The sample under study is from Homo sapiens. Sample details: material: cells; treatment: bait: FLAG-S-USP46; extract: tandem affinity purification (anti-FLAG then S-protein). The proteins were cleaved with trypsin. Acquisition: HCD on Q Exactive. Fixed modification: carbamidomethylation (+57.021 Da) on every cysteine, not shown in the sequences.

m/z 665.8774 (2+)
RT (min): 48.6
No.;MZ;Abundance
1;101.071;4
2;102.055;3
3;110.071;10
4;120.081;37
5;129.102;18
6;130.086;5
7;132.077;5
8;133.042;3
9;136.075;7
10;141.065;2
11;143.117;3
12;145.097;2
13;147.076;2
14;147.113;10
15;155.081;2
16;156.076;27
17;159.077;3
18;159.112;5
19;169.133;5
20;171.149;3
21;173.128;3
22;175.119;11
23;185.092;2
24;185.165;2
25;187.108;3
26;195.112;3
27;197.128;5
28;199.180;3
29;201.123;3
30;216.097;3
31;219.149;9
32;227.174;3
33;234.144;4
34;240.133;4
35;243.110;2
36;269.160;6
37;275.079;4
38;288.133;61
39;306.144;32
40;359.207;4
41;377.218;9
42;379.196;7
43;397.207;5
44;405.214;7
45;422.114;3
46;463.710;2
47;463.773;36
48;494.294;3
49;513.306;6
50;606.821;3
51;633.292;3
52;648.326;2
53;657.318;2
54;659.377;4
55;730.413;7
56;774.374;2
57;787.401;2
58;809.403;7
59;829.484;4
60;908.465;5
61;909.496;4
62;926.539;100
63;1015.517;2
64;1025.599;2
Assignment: GTFVPVANELKR
Confidence: very high, 99%
Other contenders: none in contention
Modifications: none
Formula: C60H99N17O17
Share of listed intensity explained: 61%
Protein match: Unconventional myosin-Id (MYO1D, O94832)
Location: 839-850
Taxon: Homo sapiens
Specificity: one end was not made by the enzyme
Stretches of unproven order: G1-T2, N8-K11
Annotation: 102.055 is imm. E; 120.081 is imm. F; 141.065 is b2-H2O; 159.077 is b2; 169.133 is internal-VP-CO; 175.119 is y1; 197.128 is internal-VP; 288.133 is b3-H2O; 306.144 is b3; 377.218 is a4; 405.214 is b4; 463.773 is y8²⁺; 513.306 is y9²⁺; 659.377 is y5; 730.413 is y6; 829.484 is y7; 926.539 is y8; 1025.599 is y9